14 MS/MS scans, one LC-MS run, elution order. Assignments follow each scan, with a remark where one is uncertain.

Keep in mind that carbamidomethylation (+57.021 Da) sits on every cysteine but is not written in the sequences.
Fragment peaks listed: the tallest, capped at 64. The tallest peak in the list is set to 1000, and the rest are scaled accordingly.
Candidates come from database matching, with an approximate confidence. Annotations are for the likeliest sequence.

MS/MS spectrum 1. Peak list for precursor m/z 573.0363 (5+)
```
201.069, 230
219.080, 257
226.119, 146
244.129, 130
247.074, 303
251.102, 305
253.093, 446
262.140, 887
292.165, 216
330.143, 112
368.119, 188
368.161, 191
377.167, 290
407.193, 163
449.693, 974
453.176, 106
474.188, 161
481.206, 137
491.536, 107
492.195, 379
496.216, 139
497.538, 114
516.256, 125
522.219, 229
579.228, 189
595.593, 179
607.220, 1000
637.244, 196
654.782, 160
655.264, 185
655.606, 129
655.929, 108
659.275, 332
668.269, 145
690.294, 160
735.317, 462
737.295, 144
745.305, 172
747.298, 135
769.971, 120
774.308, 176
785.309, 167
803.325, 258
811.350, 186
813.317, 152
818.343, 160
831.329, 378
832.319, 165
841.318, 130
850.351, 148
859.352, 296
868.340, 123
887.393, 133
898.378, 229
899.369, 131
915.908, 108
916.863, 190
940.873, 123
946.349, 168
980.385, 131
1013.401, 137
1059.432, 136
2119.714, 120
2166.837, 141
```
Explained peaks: none
Peptide call: none found

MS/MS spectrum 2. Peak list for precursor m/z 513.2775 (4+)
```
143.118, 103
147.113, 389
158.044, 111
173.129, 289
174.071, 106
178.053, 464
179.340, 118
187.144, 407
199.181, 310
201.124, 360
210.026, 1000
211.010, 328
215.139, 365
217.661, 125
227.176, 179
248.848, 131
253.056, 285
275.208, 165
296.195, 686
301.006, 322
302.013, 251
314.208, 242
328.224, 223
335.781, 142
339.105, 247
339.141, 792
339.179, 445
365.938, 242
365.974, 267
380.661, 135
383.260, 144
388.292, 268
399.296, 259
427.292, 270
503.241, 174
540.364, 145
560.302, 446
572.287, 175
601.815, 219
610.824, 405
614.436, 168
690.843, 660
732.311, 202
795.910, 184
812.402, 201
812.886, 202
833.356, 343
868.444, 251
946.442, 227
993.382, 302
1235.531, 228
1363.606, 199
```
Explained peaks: y1 at 147.11 | a2 at 173.13 | b2 at 201.12 | y2 at 275.21 | b3-H2O at 296.20 | b3 at 314.21 | TII internal at 328.22 | y3 at 388.29 | a4 at 399.30 | b4 at 427.29 | SCVR internal at 503.24 | y9^2+ at 560.30 | y10-H2O^2+ at 601.82 | y10^2+ at 610.82 | y11^2+ at 690.84 | y14^2+ at 868.44
Peptide call: VTIILECTSCVRNDIKK at M+1
Reliability: very high
Next best: n/a

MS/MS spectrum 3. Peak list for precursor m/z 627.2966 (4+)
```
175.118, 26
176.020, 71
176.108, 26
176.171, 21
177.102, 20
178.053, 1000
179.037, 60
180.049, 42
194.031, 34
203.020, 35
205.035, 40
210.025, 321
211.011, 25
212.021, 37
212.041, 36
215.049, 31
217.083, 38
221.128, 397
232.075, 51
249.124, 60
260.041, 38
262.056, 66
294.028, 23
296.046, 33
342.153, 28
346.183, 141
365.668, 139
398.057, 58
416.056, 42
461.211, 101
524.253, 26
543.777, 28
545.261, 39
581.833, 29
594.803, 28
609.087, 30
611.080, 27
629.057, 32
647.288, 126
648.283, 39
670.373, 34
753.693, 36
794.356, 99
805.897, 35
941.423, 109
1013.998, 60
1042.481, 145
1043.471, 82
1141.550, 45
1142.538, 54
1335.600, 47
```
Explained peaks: y1 at 175.12 | a2 at 221.13 | b2 at 249.12 | FGH internal at 342.15 | y3 at 346.18 | y4 at 461.21 | y5 at 647.29 | y6 at 794.36 | y13^2+ at 805.90 | y7 at 941.42 | y17^2+ at 1014.00 | y8 at 1042.48 | y9 at 1141.55 | y11 at 1335.60
Peptide call: TFACSETVKFGHVTFFWN(deam)GNR
Reliability: very high
Next best: n/a

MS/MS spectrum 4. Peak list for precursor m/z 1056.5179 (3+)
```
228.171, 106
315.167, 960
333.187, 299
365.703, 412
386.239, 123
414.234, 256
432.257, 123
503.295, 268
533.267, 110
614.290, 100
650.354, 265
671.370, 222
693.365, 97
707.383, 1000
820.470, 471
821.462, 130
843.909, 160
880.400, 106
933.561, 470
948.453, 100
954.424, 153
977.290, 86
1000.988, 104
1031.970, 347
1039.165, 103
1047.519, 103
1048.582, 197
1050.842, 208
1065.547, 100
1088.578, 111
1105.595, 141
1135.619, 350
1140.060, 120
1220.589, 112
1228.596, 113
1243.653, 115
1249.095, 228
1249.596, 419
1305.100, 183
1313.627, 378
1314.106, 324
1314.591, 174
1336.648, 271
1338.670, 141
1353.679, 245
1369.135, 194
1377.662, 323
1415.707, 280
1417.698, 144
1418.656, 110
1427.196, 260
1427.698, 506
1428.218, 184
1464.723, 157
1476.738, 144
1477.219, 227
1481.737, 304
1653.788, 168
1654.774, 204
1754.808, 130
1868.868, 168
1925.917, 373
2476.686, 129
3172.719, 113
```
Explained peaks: VK internal at 228.17 | b3 at 315.17 | y3 at 333.19 | a4 at 386.24 | b4 at 414.23 | y4 at 432.26 | y5 at 503.30 | y6 at 650.35 | b6 at 671.37 | y7 at 707.38 | y8 at 820.47 | b16^2+ at 843.91 | y9 at 933.56 | y19^2+ at 1031.97 | y10 at 1048.58 | precursor-NH3^3+ at 1050.84 | b10-NH3 at 1088.58 | b10 at 1105.60 | y11 at 1135.62 | y22^2+ at 1220.59 | y23^2+ at 1249.10 | y23^2+ isotope at 1249.60 | y24-NH3^2+ at 1305.10 | y24^2+ at 1313.63 | y12-NH3 at 1336.65 | y12 at 1353.68 | y25-NH3^2+ at 1369.14 | y25^2+ at 1377.66 | y26-NH3^2+ at 1418.66 | y26^2+ at 1427.20 | y26^2+ isotope at 1427.70 | y13-NH3 at 1464.72 | y27^2+ at 1476.74 | y13 at 1481.74 | y15 at 1653.79 | y16 at 1754.81 | y17 at 1868.87 | y18 at 1925.92
Peptide call: SQVVKEGYTIHGNTGDQW(diox)SDLLGFAVASR
Reliability: high
Next best: n/a

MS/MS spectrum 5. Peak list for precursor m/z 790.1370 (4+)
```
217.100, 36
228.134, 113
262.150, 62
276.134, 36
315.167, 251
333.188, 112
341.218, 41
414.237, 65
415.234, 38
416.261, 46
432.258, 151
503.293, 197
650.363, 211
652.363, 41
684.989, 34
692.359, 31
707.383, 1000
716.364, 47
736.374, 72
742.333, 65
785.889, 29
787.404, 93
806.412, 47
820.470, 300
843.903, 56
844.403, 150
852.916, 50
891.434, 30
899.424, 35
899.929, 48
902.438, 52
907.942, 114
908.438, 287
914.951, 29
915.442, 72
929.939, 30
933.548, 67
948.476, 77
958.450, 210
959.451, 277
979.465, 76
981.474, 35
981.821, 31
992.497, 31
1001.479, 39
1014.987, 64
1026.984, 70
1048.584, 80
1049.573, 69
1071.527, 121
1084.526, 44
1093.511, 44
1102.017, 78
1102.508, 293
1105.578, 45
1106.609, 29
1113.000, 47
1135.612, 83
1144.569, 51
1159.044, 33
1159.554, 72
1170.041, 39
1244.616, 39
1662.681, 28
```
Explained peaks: none
Peptide call: unidentified

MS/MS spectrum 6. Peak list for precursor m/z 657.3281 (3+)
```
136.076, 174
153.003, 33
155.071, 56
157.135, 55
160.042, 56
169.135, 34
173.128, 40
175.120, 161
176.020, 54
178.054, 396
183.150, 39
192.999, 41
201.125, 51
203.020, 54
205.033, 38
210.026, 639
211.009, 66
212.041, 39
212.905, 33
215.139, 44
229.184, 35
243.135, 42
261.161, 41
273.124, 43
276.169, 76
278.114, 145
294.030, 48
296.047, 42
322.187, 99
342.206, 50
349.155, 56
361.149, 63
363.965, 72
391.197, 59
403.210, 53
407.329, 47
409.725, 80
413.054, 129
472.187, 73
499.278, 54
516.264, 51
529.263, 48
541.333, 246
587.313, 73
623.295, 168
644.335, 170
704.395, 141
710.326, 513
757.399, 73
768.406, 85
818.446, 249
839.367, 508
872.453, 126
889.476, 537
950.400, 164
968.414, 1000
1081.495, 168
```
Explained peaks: Imm-Y at 136.08 | y1 at 175.12 | IE-CO internal at 215.14 | IE internal at 243.14 | YN internal at 278.11 | y2 at 322.19 | LYN internal at 391.20 | b7^2+ at 409.73 | b5 at 541.33 | y5 at 623.30 | b6 at 704.40 | y6 at 710.33 | b7 at 818.45 | y7 at 839.37 | b8-NH3 at 872.45 | b8 at 889.48 | y8-H2O at 950.40 | y8 at 968.41 | y9 at 1081.50
Peptide call: KADLLYNAIEESN(-nh3)GFFR
Reliability: moderate
Next best: n/a

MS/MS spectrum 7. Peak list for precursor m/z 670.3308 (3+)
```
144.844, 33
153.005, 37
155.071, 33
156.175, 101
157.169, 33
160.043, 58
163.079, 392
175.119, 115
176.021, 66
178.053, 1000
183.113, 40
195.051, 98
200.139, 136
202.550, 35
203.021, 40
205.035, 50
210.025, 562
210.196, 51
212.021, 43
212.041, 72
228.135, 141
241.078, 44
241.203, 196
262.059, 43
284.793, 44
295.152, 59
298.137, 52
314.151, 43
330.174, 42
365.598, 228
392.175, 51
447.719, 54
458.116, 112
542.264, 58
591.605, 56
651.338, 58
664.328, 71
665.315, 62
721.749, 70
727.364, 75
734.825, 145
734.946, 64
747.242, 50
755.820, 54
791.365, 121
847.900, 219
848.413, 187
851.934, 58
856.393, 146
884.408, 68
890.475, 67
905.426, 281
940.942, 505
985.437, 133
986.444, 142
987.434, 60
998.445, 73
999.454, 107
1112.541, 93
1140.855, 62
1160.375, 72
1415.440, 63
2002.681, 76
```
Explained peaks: y1 at 175.12 | b2-NH3 at 183.11 | b2 at 200.14 | b3-NH3 at 298.14 | precursor-H2O^3+ at 664.33 | y12^2+ at 734.83 | y13^2+ at 791.37 | y14^2+ at 847.90 | y7 at 856.39 | y15^2+ at 905.43 | y16^2+ at 940.94
Peptide call: KADLLYNAIEESNGFFR with a sodium ion in place of a proton (+21.982 Da) (unlocalised)
Reliability: high
Next best: n/a

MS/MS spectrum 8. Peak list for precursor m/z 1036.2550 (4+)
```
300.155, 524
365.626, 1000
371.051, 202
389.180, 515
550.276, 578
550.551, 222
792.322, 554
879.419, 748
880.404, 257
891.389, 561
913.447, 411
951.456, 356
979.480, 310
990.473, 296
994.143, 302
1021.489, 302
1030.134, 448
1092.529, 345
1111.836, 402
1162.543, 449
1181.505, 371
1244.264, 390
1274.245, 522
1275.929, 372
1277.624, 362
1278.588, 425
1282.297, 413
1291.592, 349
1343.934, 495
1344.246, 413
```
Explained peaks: b3 at 300.16 | y7 at 792.32 | y8 at 891.39 | b26^3+ at 913.45 | y9 at 990.47 | b28^3+ at 994.14 | y11 at 1162.54 | y12 at 1291.59
Peptide call: DAILSGKFDQVRVNLPN(deam)GDMVGHTGDIEATVVACEAADR
Reliability: very low
Next best: DAILSGKFDQVRVNLPNGDMVGHTGDIEATVVACEAADR at M+1, very low; DAILSGKFDQVRVN(deam)LPNGDMVGHTGDIEATVVACEAADR, very low

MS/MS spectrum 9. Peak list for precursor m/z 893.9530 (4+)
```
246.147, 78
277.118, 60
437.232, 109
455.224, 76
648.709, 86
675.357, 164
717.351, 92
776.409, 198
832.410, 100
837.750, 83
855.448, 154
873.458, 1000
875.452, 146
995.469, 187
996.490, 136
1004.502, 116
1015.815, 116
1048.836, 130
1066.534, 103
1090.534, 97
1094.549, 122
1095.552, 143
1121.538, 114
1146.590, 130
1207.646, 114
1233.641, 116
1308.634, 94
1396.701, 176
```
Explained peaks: EF internal at 277.12 | y9^2+ at 437.23 | PTGGAA internal at 455.22 | y7 at 675.36 | y8 at 776.41 | b7 at 832.41 | y9-H2O at 855.45 | y9 at 873.46 | b8 at 995.47 | y10 at 1004.50 | y27^3+ at 1048.84 | b9 at 1094.55 | b9 isotope at 1095.55 | b10 at 1207.65
Peptide call: KAQVEEFYVITWNSPKEQIFEMPTGGAAIMR at M+2
Reliability: high
Next best: n/a

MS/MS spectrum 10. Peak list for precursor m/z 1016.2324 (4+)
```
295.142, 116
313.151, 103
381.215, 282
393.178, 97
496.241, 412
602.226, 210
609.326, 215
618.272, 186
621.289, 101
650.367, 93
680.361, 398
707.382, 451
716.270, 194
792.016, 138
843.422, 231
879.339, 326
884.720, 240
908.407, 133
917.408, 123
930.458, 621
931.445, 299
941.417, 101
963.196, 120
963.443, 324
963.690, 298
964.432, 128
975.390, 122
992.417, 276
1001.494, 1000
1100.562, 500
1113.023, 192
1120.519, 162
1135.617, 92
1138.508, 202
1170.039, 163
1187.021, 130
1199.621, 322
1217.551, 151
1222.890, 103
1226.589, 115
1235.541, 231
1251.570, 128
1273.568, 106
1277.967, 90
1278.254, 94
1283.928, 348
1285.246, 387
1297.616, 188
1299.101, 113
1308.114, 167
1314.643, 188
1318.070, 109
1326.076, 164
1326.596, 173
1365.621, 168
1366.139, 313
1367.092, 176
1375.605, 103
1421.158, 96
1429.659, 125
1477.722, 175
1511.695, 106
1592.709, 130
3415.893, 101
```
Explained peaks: PSQ-H2O internal at 295.14 | PSQ internal at 313.15 | y3 at 381.22 | ASYA internal at 393.18 | y4 at 496.24 | PSQCE internal at 602.23 | y5 at 609.33 | y6 at 680.36 | PSQCEN internal at 716.27 | y7 at 843.42 | y8 at 930.46 | y33^4+ at 963.20 | y33^4+ isotope at 963.44 | y33^4+ 2nd isotope at 963.69 | y9 at 1001.49 | y10 at 1100.56 | y20^2+ at 1113.02 | y21^2+ at 1170.04 | y11 at 1199.62 | y22^2+ at 1226.59 | y32^3+ at 1251.57 | y33^3+ at 1283.93 | y12-NH3 at 1297.62 | y23-H2O^2+ at 1299.10 | y23^2+ at 1308.11 | y12 at 1314.64 | y24^2+ at 1365.62 | b23-NH3^2+ at 1366.14 | y25-NH3^2+ at 1421.16 | y25^2+ at 1429.66 | y13 at 1477.72
Peptide call: VIPSQCENYIKN(deam)YINGGQFDKDYDVVASYAIDYAK
Reliability: moderate
Next best: VIPSQCEN(deam)YIKNYINGGQFDKDYDVVASYAIDYAK, very low; VIPSQ(deam)CENYIKNYINGGQFDKDYDVVASYAIDYAK, very low

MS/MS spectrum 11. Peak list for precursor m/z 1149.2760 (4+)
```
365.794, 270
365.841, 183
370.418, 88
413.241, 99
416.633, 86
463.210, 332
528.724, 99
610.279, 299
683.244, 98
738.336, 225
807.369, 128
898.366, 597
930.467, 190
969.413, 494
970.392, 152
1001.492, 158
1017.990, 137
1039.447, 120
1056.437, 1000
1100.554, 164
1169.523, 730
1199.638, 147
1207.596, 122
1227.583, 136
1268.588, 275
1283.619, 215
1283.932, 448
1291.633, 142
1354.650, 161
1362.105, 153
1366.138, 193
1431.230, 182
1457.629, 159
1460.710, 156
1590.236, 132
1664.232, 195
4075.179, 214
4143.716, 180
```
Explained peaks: b4 at 413.24 | y3 at 463.21 | y8^2+ at 528.72 | y4 at 610.28 | y5 at 738.34 | b7 at 807.37 | y6 at 898.37 | y7 at 969.41 | y8 at 1056.44 | y9 at 1169.52 | y10 at 1268.59
Peptide call: GIELYCAPTADGSKEWQSSM(ox)LHIAIEGGCFVLSACQFCQR at M+1
Reliability: moderate
Next best: GIELYCAPTADGSKEW(ox)QSSMLHIAIEGGCFVLSACQFCQR at M+1, very low; GIELYCAPTADGSKEWQSSMLH(ox)IAIEGGCFVLSACQFCQR at M+1, very low

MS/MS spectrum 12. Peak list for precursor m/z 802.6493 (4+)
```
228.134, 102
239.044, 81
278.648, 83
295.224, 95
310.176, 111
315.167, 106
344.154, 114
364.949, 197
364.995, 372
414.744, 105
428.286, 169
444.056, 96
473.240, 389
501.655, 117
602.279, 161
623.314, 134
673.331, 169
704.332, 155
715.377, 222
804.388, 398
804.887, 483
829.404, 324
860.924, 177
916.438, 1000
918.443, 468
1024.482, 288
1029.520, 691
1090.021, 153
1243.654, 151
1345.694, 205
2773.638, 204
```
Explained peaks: NI internal at 228.13 | y2 at 310.18 | KDA internal at 315.17 | b4 at 428.29 | y3 at 473.24 | y4 at 602.28 | b13^2+ at 673.33 | y5 at 715.38 | b15^2+ at 804.39 | b15^2+ isotope at 804.89 | y6 at 829.40 | b16^2+ at 860.92 | y7 at 916.44 | b17^2+ at 918.44 | b19-H2O^2+ at 1024.48 | y8 at 1029.52 | b20^2+ at 1090.02 | y10 at 1243.65 | b13 at 1345.69
Peptide call: TVKVGGDGKDAW(diox)VFDIDETLLSNIEYYK
Reliability: very low
Next best: n/a

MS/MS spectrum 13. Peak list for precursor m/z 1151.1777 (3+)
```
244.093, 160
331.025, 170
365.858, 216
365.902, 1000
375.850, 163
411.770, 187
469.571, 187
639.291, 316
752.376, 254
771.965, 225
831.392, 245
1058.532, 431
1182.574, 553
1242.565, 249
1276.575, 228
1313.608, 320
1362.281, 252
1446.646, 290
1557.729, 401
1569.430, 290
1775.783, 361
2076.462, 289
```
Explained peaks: y5 at 639.29 | y6 at 752.38 | b7 at 831.39 | b9 at 1058.53 | y10 at 1182.57 | y11 at 1313.61 | b13 at 1446.65
Peptide call: SDFREPVNIGSDEMVSMNEMAEMVLSFEEK at M+1
Reliability: low
Next best: n/a

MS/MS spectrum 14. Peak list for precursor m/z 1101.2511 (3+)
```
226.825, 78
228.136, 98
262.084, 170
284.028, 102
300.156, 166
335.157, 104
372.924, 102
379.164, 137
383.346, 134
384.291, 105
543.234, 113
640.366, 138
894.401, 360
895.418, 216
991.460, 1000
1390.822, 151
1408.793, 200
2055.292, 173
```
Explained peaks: LN internal at 228.14 | TC internal at 262.08 | b3 at 300.16 | y3 at 379.16 | b6 at 640.37 | y8 at 894.40 | y9 at 991.46
Peptide call: ALDLNLYVPVALQLLLTCGKNPPPGYTCSI at M+1
Reliability: low
Next best: n/a

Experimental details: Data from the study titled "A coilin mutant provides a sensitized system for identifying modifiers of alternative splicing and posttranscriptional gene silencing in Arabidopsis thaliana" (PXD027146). Organism(s): Arabidopsis thaliana. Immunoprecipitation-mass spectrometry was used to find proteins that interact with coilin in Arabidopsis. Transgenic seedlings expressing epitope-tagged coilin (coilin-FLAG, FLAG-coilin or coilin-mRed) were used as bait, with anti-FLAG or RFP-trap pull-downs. Recorded for this sample: strain: Col-0; material: seedlings; time: 2 weeks old. Cleaved with trypsin. The mass spectrometer used was Q Exactive, with HCD as the fragmentation method.